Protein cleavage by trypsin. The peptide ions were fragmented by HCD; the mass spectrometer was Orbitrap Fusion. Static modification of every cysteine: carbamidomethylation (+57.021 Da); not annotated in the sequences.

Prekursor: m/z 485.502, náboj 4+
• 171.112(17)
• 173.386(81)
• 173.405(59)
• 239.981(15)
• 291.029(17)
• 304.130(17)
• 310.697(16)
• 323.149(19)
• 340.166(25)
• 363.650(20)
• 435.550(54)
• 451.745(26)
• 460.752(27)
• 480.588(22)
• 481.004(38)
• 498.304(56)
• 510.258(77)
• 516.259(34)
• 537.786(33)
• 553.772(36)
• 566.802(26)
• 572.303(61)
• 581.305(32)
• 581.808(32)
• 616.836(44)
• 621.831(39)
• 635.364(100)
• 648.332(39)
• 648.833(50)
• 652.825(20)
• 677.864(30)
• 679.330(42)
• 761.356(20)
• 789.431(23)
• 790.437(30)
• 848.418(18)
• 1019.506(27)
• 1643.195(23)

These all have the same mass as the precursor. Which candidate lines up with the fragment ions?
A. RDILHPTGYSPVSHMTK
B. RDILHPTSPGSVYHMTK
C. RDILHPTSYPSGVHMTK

B
Matching b and y ions: 6 for A, 13 for B and 9 for C.

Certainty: very strong, 99%
Fragment annotation:
y4 516.259
y5 679.330
y5 2+ 340.166
y9 1019.506
y9 2+ 510.258
y10 2+ 553.772
y12 2+ 652.825
y12 3+ 435.550
b4 498.304
b5 635.364
b8 2+ 460.752
b10 2+ 537.786
b11 2+ 581.305
y6-NH3 761.356
b8-H2O 2+ 451.745
b11-H2O 2+ 572.303
b12-H2O 2+ 621.831
parent-H2O 4+ 481.004
b11 2+ iso1 581.808